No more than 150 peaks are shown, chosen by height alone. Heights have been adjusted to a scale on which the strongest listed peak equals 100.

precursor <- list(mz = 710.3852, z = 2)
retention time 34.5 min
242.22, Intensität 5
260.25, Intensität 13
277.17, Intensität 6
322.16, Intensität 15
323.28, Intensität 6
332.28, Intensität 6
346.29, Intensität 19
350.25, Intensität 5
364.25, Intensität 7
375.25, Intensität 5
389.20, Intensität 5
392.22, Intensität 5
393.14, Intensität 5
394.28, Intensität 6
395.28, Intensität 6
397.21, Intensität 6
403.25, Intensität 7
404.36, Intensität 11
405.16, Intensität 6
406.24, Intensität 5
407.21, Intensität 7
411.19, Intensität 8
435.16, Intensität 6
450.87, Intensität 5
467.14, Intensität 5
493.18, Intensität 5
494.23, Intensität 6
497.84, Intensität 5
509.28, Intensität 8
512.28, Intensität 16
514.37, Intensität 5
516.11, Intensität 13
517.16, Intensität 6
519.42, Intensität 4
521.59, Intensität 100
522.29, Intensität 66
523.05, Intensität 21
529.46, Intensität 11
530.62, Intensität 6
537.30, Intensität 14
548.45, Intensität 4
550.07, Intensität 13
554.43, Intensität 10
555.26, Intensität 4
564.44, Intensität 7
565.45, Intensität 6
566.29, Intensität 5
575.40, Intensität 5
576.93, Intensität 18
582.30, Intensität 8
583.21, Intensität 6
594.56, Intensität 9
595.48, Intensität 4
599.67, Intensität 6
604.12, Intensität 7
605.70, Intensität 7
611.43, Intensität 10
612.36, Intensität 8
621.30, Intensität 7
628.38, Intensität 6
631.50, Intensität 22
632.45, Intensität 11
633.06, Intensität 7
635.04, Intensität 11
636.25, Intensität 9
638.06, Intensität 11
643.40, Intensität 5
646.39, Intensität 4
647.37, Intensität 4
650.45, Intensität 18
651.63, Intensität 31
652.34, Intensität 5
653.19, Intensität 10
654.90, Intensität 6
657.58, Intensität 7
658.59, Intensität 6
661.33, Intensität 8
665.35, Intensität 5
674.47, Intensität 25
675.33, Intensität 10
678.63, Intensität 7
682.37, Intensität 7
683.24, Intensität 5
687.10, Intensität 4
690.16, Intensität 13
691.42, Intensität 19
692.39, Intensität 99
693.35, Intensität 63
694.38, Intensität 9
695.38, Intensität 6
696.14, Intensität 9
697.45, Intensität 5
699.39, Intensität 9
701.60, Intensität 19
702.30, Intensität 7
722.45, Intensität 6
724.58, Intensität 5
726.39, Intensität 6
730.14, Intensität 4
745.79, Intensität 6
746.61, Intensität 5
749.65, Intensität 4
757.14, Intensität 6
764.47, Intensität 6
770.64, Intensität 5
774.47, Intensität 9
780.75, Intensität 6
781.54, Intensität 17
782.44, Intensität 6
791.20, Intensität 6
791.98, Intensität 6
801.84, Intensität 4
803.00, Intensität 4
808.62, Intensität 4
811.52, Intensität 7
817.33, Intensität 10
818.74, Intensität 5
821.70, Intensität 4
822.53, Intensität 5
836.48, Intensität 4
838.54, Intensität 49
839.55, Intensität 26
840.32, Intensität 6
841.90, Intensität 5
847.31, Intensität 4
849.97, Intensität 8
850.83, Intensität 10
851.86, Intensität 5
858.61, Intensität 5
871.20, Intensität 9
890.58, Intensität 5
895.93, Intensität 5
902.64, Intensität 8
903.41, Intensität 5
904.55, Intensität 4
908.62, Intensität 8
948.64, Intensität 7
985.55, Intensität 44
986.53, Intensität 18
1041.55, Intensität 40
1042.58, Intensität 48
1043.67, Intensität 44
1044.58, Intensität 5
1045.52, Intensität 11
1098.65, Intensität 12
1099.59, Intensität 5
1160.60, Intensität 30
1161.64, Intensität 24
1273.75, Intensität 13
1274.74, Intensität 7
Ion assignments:
- y2 +IK, 260.25
- y3 +D, 375.25
- y4 +H, 512.28
- y5 +V, 611.43
- y7 +GL, 781.54
- y8 +G, 838.54
- y9 +F, 985.55
- y10 +L, 1098.65
- y10^2, 550.07
- y11^2 +Y, 631.50
- b3 +TGY, 322.16
- b4 +L, 435.16
- b5 +F, 582.30
- b9, 908.62
- b10 +H, 1045.52
- b11 +D, 1160.60
- b12 +I, 1273.75
- y2-18, 242.22
- y7-17, 764.47
- b6-18, 621.30
- b9-18, 890.58
- a4, 407.21
- precursor-18^2, 701.60
- y7 M+1, 782.44
- y8 M+1, 839.55
- y9 M+1, 986.53
- y10 M+1, 1099.59
- b11 M+1, 1161.64
- b12 M+1, 1274.74
Putative peptide: TGYLFGGLVHDIK 0.99
Modified residues: none
Monoisotopic mass: 1418.7558 Da
Organism: Equus caballus

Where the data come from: The sample is from Equus caballus. Proteins were cut into peptides with trypsin. The experiment used Orbitrap Fusion as its mass spectrometer. MS2 resolution: low (0.5 m/z tolerance).